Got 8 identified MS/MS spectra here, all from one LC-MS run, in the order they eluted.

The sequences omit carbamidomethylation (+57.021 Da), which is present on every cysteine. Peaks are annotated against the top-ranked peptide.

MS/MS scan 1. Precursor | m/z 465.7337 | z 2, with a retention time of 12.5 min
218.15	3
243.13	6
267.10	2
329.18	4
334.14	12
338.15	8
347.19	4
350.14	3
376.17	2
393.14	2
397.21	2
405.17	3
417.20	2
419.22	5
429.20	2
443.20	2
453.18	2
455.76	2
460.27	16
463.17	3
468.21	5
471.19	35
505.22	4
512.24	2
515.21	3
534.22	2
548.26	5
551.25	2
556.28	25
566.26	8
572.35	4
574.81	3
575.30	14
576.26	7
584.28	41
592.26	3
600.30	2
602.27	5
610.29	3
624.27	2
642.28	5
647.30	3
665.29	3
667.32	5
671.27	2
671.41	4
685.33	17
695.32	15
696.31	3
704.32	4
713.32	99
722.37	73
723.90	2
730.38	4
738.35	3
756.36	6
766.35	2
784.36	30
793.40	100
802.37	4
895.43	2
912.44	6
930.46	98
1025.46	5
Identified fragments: y2 +AK 218.15, y3 +E 347.19, y4 +L 460.27, y5 +D 575.30, y6 +F 722.37, y7 +A 793.40, y7^2 397.21, b4 471.19, b5 +L 584.28, b6 +E 713.32, b7 +A 784.36, y3-18 329.18, b3-18 338.15, b5-18 566.26, b6-18 695.32, b7-18 766.35, a6 685.33, a7 756.36, precursor 930.46, int(LE) 243.13, int(AFD) 334.14, int(DLEA) 429.20
Leading candidate: HAFDLEAK, probability 0.99

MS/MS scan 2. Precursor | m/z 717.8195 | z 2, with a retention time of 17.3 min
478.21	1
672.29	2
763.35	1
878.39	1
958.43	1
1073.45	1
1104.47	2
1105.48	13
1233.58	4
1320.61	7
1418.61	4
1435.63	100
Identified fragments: y4 478.21, y6 +WV 763.35, y7 +D 878.39, y9 +PE 1104.47, b6 672.29
Leading candidate: DSKPEDWVDESK, probability 0.90

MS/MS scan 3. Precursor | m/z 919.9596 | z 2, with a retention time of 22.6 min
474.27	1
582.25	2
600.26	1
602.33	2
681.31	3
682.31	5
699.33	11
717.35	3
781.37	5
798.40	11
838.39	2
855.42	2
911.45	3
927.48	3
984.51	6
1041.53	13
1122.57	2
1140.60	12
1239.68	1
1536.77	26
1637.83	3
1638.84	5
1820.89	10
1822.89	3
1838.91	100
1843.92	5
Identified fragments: y4 474.27, y5 +Q 602.33, y6 +D 717.35, y8 +PL 927.48, y9 +G 984.51, y10 +G 1041.53, y11 +V 1140.60, y12 +V 1239.68, y16 1637.83, b6 600.26, b7 +V 699.33, b8 +V 798.40, b9 +G 855.42, b12 +GPL 1122.57, b6-18 582.25, b7-18 681.31, b7-17 682.31, b8-17 781.37, b9-17 838.39, precursor-17^2 911.45, precursor 1838.91, y16+i 1638.84
Leading candidate: SNTPEAVVGGPLDQQAQK, probability 0.99

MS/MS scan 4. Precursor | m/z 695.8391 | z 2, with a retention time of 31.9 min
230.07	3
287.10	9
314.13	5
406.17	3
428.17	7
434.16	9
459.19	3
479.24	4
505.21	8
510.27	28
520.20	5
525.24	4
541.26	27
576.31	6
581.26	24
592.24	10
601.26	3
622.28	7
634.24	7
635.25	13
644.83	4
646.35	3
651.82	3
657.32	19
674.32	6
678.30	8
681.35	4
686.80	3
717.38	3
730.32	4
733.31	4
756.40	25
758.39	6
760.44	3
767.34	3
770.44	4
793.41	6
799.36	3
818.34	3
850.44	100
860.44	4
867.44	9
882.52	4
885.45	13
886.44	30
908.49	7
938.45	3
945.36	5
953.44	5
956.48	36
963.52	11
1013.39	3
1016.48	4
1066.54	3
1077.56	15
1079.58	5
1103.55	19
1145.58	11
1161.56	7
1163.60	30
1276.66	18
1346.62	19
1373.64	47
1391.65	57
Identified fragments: y6 646.35, y7 +F 793.41, y8 +G 850.44, y9 +I 963.52, y10 +N 1077.56, b3 +DPT 314.13, b4 +N 428.17, b5 +I 541.26, b8-17 799.36
Leading candidate: DPTNIGFALESAR, probability 0.90

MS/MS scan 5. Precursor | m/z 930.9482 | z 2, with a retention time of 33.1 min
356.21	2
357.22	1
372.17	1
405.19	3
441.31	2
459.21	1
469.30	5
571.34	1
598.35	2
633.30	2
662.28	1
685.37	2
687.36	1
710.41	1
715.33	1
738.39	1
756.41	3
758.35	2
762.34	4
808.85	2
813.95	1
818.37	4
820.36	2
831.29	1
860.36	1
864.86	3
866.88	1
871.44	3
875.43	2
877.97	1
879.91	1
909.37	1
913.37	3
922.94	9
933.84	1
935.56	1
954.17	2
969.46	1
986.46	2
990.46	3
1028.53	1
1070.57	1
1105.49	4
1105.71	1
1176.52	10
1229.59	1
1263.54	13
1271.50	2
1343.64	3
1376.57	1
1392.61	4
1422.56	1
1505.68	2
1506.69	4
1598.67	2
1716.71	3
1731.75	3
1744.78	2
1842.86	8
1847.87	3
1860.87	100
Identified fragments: y3 +EEK 405.19, y5 +DI 633.30, y6 +E 762.34, y7 +L 875.43, y8 +D 990.46, y9 +D 1105.49, y10 +A 1176.52, y11 +S 1263.54, y12 +E 1392.61, y13 +I 1505.68, b3 +IIE 356.21, b4 +I 469.30, b5 +E 598.35, b6 +S 685.37, b7 +A 756.41, b8 +D 871.44, b9 +D 986.46, b12 +LED 1343.64, y14-18^2 808.85, b7-18 738.39, int(EIES) 459.21, y13+i 1506.69
Leading candidate: IIEIESADDLEDIEEK, probability 0.99

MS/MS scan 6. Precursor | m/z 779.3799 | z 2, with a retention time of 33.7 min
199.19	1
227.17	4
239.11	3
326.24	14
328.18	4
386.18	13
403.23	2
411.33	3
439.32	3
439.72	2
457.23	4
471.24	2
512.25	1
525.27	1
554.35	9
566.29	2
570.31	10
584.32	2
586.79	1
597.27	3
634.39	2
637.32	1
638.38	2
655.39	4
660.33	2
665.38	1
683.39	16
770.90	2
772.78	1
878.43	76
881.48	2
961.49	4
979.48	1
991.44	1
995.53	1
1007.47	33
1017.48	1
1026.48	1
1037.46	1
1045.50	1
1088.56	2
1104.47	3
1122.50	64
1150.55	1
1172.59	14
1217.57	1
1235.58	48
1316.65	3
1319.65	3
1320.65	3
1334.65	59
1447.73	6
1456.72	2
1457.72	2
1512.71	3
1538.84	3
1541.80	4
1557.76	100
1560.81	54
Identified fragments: y5 634.39, y8 +PDD 961.49, y10 +PN 1172.59, y10^2 586.79, y11 +F 1319.65, y11^2 660.33, y12 +H 1456.72, b2 +TH 239.11, b3 +F 386.18, b5 +PN 597.27, b9 1037.46, b10 +L 1150.55, precursor 1557.76, y11+i 1320.65, y12+i 1457.72
Leading candidate: THFPNPDDILNFK, probability 0.90

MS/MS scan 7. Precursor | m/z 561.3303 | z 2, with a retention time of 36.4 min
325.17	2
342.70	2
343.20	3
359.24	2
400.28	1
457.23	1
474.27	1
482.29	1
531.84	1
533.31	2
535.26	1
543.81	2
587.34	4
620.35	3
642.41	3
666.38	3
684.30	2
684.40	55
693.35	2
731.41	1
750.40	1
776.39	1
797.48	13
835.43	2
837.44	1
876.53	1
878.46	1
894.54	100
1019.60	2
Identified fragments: y3 +ALR 359.24, y5 +LD 587.34, y6 +P 684.40, y6^2 342.70, y7 +L 797.48, y8 +P 894.54, y4-17 457.23, y6-18 666.38, y8-18 876.53
Leading candidate: NLPLPLDALR, probability 0.99

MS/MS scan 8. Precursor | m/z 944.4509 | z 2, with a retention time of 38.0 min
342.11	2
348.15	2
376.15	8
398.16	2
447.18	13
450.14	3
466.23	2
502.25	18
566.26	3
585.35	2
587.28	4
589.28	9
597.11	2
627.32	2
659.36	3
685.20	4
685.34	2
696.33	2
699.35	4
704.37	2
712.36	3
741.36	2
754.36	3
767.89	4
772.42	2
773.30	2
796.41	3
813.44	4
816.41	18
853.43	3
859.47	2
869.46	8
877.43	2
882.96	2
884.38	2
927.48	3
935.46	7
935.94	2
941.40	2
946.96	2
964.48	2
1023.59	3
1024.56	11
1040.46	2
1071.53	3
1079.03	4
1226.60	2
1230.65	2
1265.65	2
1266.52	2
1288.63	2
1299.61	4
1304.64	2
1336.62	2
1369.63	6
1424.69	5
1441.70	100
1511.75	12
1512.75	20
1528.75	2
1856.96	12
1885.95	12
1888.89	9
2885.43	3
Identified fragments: y4 502.25, y5 +S 589.28, y7 +NL 816.41, y14 1441.70, y15 +A 1512.75, b3 +[Acetyl]-ADF 376.15, b4 +A 447.18, b8 773.30, b13 1299.61, y6-17 685.34, y14-17 1424.69, y14-18^2 712.36, b10-18 941.40, b14-17 1369.63, a3 348.15, precursor-18^2 935.46, precursor-17^2 935.94
Leading candidate: [Acetyl]-ADFAPGGDSVLNLSPEEK, probability 0.90

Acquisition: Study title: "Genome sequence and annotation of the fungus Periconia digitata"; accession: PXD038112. The origin of the sample is Periconia digitata. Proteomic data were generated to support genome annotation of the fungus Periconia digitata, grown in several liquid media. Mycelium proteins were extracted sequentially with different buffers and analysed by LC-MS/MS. Peptides were produced with trypsin as the protease. MS instrument: timsTOF Pro.